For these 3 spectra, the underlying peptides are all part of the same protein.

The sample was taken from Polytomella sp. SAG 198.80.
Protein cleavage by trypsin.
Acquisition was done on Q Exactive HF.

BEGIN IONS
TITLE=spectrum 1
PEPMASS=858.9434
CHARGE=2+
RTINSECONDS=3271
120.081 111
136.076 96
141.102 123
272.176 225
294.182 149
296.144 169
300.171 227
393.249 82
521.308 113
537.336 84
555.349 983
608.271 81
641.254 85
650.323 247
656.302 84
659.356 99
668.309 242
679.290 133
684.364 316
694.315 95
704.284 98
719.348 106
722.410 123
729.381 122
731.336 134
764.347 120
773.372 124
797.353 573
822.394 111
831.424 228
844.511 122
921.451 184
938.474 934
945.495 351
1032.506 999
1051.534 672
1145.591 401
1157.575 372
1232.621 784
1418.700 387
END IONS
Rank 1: LWGQSISNFYQVFK, 0.99
Peak annotations:
| m/z | ion |
|---|---|
| 294.182 | y2 |
| 393.249 | y3 |
| 521.308 | y4 |
| 684.364 | y5 |
| 831.424 | y6 |
| 945.495 | y7 |
| 1032.506 | y8 |
| 1145.591 | y9 |
| 1232.621 | y10 |
| 300.171 | b2 |
| 272.176 | a2 |
| 120.081 | F immonium |
| 136.076 | Y immonium |

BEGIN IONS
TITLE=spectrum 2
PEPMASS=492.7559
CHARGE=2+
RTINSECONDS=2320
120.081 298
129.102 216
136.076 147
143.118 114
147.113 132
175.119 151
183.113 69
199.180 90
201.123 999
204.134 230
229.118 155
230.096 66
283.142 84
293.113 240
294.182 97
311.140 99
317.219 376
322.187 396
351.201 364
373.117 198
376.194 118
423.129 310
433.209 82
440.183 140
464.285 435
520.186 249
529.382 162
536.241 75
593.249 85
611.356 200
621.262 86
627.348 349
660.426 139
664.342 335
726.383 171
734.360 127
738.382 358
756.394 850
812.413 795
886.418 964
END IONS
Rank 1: DLEYFLGK, 0.99
Peak annotations:
| m/z | ion |
|---|---|
| 147.113 | y1 |
| 204.134 | y2 |
| 317.219 | y3 |
| 464.285 | y4 |
| 627.348 | y5 |
| 756.394 | y6 |
| 229.118 | b2 |
| 129.102 | y1-H2O |
| 738.382 | y6-H2O |
| 201.123 | a2 |
| 283.142 | int YF-CO |
| 293.113 | int EY |
| 311.140 | int YF |
| 440.183 | int EYF |
| 120.081 | F immonium |
| 136.076 | Y immonium |

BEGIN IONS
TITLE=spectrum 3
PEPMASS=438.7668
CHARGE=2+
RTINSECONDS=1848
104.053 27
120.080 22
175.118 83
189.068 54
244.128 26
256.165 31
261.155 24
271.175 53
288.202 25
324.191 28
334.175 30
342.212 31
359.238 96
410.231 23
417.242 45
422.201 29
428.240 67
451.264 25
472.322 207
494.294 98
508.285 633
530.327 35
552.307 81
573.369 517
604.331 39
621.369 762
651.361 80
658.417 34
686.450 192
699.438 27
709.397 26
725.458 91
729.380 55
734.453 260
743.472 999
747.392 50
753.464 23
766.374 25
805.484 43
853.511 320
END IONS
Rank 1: AAILGYLR, 0.99
Peak annotations:
| m/z | ion |
|---|---|
| 175.118 | y1 |
| 288.202 | y2 |
| 451.264 | y3 |
| 508.285 | y4 |
| 621.369 | y5 |
| 734.453 | y6 |
| 805.484 | y7 |
| 256.165 | b3 |
| 271.175 | y2-NH3 |
| 334.175 | int LGY |

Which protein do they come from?
Heme oxygenase (PPAR00522_LOCUS3489, A0A7S0Y954, Polytomella parva).

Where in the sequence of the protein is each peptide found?
LWGQSISNFYQVFK (53-66), DLEYFLGK (100-107), AAILGYLR (231-238).

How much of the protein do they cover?
30 out of 267 residues (11%).